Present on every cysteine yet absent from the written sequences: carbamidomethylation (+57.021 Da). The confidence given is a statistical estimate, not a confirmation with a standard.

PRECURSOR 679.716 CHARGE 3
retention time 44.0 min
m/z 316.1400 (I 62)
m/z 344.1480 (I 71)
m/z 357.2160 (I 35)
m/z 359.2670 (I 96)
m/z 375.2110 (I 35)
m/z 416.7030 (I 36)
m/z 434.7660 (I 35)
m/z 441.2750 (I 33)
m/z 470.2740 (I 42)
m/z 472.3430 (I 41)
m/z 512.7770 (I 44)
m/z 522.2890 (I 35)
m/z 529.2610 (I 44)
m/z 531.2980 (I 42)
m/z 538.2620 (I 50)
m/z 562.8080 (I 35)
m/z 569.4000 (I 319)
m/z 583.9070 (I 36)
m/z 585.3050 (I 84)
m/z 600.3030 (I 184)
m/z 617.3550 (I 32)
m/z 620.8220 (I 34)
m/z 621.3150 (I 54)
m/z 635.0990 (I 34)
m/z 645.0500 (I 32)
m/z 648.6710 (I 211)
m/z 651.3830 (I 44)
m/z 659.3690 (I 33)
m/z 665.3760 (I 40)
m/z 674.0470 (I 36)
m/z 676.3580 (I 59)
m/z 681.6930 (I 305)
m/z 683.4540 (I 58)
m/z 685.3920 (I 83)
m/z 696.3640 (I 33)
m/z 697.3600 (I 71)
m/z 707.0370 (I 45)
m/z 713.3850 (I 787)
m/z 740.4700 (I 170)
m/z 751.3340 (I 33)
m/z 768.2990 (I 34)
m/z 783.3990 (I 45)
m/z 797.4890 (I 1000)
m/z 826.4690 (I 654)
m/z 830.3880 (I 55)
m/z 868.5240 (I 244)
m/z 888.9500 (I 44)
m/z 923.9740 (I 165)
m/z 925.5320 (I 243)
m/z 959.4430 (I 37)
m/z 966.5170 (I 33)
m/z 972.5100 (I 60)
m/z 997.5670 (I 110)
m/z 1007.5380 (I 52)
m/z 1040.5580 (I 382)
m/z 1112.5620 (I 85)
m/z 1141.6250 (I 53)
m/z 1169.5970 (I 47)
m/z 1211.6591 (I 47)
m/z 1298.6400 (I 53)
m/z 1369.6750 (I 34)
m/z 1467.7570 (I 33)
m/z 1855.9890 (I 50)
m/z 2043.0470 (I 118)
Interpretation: KDIENIIVDEAGGNPILVK (confident, 99%)
Mods: none
Chemical formula: C90H153N23O30
Monoisotopic mass: 2036.1154 Da
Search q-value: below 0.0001
Protein match: Cobalt-zinc-cadmium resistance protein CzcA (SAMN05444388_1218, A0A1M5VXK3)
Residues: 240-258
Organism: Flavobacterium johnsoniae
Precursor neutral mass: 2036.126 Da
Stretches of unproven order: K1-I3, E4-N5, L17-K19
Fragment ions: y8 = 797.4890 | b6 = 713.3850 | b7 = 826.4690 | b9 = 1040.5580 | y5 = 569.4000 | y9 = 868.5240 | b8 = 925.5320 | b5 = 600.3030 | y7 = 740.4700 | y10 = 997.5670 | y3 = 359.2670 | b10²⁺ = 585.3050 | a6 = 685.3920 | int. VDE = 344.1480 | y6 = 683.4540 | b10 = 1169.5970 | y12 = 1211.6591 | b15²⁺ = 783.3990 | y4 = 472.3430 | prec-NH3³⁺ = 674.0470 | b3 = 357.2160 | y9²⁺ = 434.7660 | b11²⁺ = 620.8220 | b6-NH3 = 696.3640

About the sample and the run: The biological source of the sample is Flavobacterium johnsoniae. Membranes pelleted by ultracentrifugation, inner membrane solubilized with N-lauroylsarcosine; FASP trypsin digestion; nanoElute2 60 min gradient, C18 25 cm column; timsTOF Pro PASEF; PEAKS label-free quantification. Proteolysis was carried out with trypsin. Spectra were acquired on timsTOF Pro.